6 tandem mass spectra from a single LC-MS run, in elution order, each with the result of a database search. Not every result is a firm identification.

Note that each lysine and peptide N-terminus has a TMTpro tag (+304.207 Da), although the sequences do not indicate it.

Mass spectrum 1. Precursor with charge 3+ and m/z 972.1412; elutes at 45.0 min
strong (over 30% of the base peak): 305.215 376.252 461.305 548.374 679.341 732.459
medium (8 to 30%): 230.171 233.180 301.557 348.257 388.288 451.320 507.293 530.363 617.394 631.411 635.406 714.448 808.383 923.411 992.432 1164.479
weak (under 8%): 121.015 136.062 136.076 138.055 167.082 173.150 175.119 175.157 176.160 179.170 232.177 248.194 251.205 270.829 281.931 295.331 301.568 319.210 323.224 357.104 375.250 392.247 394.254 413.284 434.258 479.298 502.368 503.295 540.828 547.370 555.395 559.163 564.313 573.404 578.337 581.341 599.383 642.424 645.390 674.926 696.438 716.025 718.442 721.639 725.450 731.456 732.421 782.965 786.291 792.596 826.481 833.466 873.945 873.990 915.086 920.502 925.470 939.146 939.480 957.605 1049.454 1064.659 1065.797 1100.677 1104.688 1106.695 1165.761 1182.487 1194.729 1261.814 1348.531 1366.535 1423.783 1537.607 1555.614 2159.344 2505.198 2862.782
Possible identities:
* AMGDEDS(ph)GDSDTSPKPSPK at M+1 (confidence 95%)
Mods: phosphorylation on S7; Source protein: Disks large-associated protein 1 (Dlgap1, Q9D415); Location: 356-374; Precursor neutral mass: 2913.402 Da (M+1 peak)
Annotated peaks: cleaved tag = 305.215 | a1 = 348.257 | b1 = 376.252 | y1 = 451.320 | a2 = 479.298 | b2 = 507.293 | y2-H2O = 530.363 | y2 = 548.374 | b3 = 564.313 | y3-H2O = 617.394 | y6++ = 631.411 | y3 = 635.406 | y7++ = 674.926 | b4 = 679.341 | y4-H2O = 714.448 | int TSPK = 718.442 | y8++ = 725.450 | y4 = 732.459 | y9++ = 782.965 | b5 = 808.383 | y10++ = 826.481 | b6 = 923.411 | precursor-H3PO4+++ = 939.146 | precursor-H3PO4+++ isotope = 939.480 | b7-H3PO4 = 992.432 | b8-H3PO4 = 1049.454 | b9-H3PO4 = 1164.479 | y6 = 1261.814 | b11-H3PO4 = 1366.535

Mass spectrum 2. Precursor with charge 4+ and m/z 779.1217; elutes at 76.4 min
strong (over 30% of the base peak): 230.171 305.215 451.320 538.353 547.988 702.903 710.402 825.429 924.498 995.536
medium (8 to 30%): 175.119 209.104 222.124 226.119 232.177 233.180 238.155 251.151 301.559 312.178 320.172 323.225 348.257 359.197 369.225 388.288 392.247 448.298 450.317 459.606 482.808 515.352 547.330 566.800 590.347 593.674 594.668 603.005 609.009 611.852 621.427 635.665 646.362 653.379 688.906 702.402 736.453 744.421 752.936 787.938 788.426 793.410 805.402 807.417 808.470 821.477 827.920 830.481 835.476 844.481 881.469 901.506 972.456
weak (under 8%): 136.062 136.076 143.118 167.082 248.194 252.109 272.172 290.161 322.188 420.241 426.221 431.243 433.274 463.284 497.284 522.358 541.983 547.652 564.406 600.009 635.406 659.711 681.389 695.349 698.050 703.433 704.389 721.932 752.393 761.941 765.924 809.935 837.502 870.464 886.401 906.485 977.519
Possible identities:
* SAKS(ph)EES(ph)LTS(ph)LHAVDGDSK (confidence 50%)
* SAKS(ph)EES(ph)LT(ph)SLHAVDGDSK (confidence 40%)
* SAKS(ph)EESLT(ph)S(ph)LHAVDGDSK (confidence 5%)
Source protein: Rho GTPase-activating protein 32 (Arhgap32, Q811P8); Location: 703-721; Precursor neutral mass: 3112.458 Da
Annotated peaks (first sequence): cleaved tag = 305.215 | int LHA = 322.188 | b1 = 392.247 | b3++ = 448.298 | y1 = 451.320 | b2 = 463.284 | b4-H3PO4++ = 482.808 | y2 = 538.353 | b5-H3PO4++ = 547.330 | y8++ = 566.800 | b6-H3PO4++ = 611.852 | y3 = 653.379 | b7-H3PO4++ = 695.349 | y4 = 710.402 | y12-NH3++ = 805.402 | y5-H2O = 807.417 | y5 = 825.429 | y6-H2O = 906.485 | y6 = 924.498 | y7-H2O = 977.519 | y7 = 995.536

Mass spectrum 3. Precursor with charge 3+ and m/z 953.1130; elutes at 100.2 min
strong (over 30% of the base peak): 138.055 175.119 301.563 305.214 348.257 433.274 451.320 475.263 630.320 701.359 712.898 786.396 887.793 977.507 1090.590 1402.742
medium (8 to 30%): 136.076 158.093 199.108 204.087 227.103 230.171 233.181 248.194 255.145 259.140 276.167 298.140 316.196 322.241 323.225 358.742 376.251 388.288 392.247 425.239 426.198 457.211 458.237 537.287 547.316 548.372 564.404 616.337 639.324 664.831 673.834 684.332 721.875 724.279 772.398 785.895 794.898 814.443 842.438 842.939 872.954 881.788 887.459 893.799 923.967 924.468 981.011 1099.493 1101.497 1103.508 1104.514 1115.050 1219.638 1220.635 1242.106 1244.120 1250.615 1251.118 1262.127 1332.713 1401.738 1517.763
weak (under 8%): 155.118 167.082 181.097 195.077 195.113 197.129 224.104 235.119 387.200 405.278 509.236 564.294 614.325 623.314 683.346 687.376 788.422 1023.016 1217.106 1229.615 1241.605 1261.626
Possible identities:
* QNS(ph)ATERADS(ph)IEIYIPEAQTR at M+1 (confidence 95%)
Mods: phosphorylation on S3 and phosphorylation on S10; Source protein: Disks large-associated protein 2 (Dlgap2, Q8BJ42); Location: 1038-1058; Precursor neutral mass: 2856.317 Da (M+1 peak)
Annotated peaks: Y immonium = 136.076 | y1-NH3 = 158.093 | y1 = 175.119 | y2-NH3 = 259.140 | y2 = 276.167 | int PEA = 298.140 | cleaved tag = 305.214 | y3-NH3 = 387.200 | a1 = 405.278 | int PEAQ = 426.198 | b1 = 433.274 | y4-NH3 = 458.237 | y4 = 475.263 | b7-H3PO4++ = 537.287 | b2 = 547.316 | b3-H3PO4 = 616.337 | b9-H3PO4++ = 630.320 | y6-H2O = 683.346 | y6-NH3 = 684.332 | b4-H3PO4 = 687.376 | y6 = 701.359 | b5-H3PO4 = 788.422 | y7 = 814.443 | y8 = 977.507 | y18-H3PO4++ = 1023.016 | y9 = 1090.590 | y10 = 1219.638 | y10 isotope = 1220.635 | y11 = 1332.713 | y12-H3PO4 = 1401.738 | y12-H3PO4 isotope = 1402.742

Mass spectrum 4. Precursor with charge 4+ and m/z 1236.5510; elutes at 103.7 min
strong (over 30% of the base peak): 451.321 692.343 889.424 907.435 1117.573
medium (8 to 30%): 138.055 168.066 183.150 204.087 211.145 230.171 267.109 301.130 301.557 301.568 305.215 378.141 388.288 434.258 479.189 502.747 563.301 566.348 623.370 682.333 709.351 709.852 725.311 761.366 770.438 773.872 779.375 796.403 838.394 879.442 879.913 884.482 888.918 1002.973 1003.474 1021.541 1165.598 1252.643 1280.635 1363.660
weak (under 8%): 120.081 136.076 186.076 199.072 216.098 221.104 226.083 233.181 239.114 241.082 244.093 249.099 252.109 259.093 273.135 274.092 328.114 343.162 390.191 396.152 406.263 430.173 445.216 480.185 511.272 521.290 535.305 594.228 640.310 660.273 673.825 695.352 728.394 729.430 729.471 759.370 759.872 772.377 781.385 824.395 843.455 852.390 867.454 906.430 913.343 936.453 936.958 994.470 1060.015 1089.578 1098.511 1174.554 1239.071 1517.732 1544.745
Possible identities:
* EEESQPLYHEETIDLGGDEFASEENEPTS(ph)EGSHNFGDK at M+2 (confidence 90%)
Mods: phosphorylation on S29; Source protein: Trafficking protein particle complex subunit 12 (Trappc12, Q8K2L8); Location: 32-69; Precursor neutral mass: 4942.175 Da (M+2 peak)
Annotated peaks: F immonium = 120.081 | Y immonium = 136.076 | int PL-CO = 183.150 | int PL = 211.145 | int SQ = 216.098 | int EN-H2O = 226.083 | int HE-CO = 239.114 | int EE-H2O = 241.082 | int EN = 244.093 | int HE-H2O = 249.099 | int HN = 252.109 | int EE = 259.093 | int HE = 267.109 | int YH-CO = 273.135 | int YH = 301.130 | cleaved tag = 305.215 | int DLGG = 343.162 | int HEE-H2O = 378.141 | int HEE = 396.152 | a1 = 406.263 | int YHE = 430.173 | b1 = 434.258 | y1 = 451.321 | y6++ = 511.272 | a2 = 535.305 | b2 = 563.301 | y2 = 566.348 | y3 = 623.370 | int PLYHE = 640.310 | y10-H3PO4++ = 682.333 | b3 = 692.343 | b9++ = 709.351 | b9++ isotope = 709.852 | b4-H2O = 761.366 | y4 = 770.438 | b10++ = 773.872 | b4 = 779.375 | y12-H3PO4++ = 781.385 | b11++ = 838.394 | y5-NH3 = 867.454 | a5 = 879.442 | b12-H2O++ = 879.913 | y5 = 884.482 | b12++ = 888.918 | b5-H2O = 889.424 | b5 = 907.435 | b13-H2O++ = 936.453 | b13-H2O++ isotope = 936.958 | b14++ = 1002.973 | b14++ isotope = 1003.474 | y6 = 1021.541 | a7 = 1089.578 | b7 = 1117.573 | y8 = 1165.598 | a8 = 1252.643 | b8 = 1280.635 | y10-H3PO4 = 1363.660

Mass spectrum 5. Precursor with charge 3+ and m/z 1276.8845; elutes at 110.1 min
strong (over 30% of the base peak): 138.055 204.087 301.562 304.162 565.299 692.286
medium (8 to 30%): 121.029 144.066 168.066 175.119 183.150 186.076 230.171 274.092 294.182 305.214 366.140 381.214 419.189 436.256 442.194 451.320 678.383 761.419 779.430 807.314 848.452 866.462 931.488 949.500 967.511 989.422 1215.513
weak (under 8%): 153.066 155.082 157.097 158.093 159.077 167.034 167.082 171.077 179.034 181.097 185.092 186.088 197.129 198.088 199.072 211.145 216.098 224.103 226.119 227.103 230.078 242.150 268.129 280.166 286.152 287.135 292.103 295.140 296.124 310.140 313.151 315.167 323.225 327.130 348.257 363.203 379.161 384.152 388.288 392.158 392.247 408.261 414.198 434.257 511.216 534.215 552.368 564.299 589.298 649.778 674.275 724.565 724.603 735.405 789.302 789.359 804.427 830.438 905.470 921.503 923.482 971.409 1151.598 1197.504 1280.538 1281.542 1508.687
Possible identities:
* MELTSTPSQES(ph)AGGDLQS(ph)PLTPESIN(deam)GTDDER at M+1 (confidence 90%)
Mods: phosphorylation on S11, phosphorylation on S18 and deamidation on N26; Source protein: Homer protein homolog 1 (Homer1, Q9Z2Y3); Location: 121-152; Precursor neutral mass: 3827.632 Da (M+1 peak)
Annotated peaks: y1-NH3 = 158.093 | y1 = 175.119 | int AGG = 186.088 | int GGD = 230.078 | y2-H2O = 286.152 | y2-NH3 = 287.135 | int PSQ-H2O = 295.140 | y2 = 304.162 | cleaved tag = 305.214 | int PSQ = 313.151 | a1 = 408.261 | int TPSQ = 414.198 | y3 = 419.189 | b1 = 436.256 | int PSQE = 442.194 | y4 = 534.215 | b2 = 565.299 | y6-H2O = 674.275 | b3 = 678.383 | y6 = 692.286 | b4-H2O = 761.419 | b4 = 779.430 | y7-H2O = 789.302 | y7 = 807.314 | b5-H2O = 848.452 | b5 = 866.462 | b6-H2O = 949.500 | b6 = 967.511 | y9-H2O = 989.422 | b8 = 1151.598 | y11-H2O = 1215.513

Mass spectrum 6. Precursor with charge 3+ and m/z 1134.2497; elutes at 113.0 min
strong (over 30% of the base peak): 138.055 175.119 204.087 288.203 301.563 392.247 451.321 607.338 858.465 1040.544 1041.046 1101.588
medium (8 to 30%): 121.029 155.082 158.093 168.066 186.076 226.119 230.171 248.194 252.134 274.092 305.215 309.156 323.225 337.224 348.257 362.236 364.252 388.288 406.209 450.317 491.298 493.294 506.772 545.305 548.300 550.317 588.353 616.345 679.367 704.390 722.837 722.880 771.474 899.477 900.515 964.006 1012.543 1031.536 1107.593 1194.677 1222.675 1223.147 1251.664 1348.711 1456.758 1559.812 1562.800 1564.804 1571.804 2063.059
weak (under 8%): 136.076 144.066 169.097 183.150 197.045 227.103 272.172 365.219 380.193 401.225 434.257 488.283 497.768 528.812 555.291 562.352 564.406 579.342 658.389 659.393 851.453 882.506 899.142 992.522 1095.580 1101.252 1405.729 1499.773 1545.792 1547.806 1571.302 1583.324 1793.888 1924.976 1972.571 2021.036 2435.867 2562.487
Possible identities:
* STGGPPGPGPLPGPQGLSSSSGS(ph)RELLGAELR at M+1 (confidence 25%)
* STGGPPGPGPLPGPQGLS(ph)SSSGSRELLGAELR at M+1 (confidence 20%)
* STGGPPGPGPLPGPQGLSSS(ph)SGSRELLGAELR at M+1 (confidence 20%)
* STGGPPGPGPLPGPQGLSS(ph)SSGSRELLGAELR at M+1 (confidence 20%)
Precursor neutral mass: 3399.727 Da (M+1 peak)
Annotated peaks (first sequence): y1-NH3 = 158.093 | y1 = 175.119 | int GPP = 252.134 | y2 = 288.203 | cleaved tag = 305.215 | int GGPP = 309.156 | a1 = 364.252 | int PGPL = 365.219 | int PGPQ = 380.193 | b1 = 392.247 | int PPGPG = 406.209 | y4 = 488.283 | b2 = 493.294 | y9++ = 528.812 | y5 = 545.305 | b3 = 550.317 | a4 = 579.342 | b4 = 607.338 | y6 = 658.389 | y6 isotope = 659.393 | b5 = 704.390 | y7 = 771.474 | b7 = 858.465 | y8-H2O = 882.506 | y8 = 900.515 | b9 = 1012.543 | y21-H3PO4++ = 1040.544 | y21-H3PO4++ isotope = 1041.046 | precursor-H3PO4+++ = 1101.252 | precursor-H3PO4+++ isotope = 1101.588 | a11 = 1194.677 | b11 = 1222.675

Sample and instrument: Species: Mus musculus. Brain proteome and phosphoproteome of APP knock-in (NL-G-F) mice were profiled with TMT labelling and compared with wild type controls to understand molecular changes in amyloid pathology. Digestion: trypsin. Fragmentation: HCD; instrument: Q Exactive HF.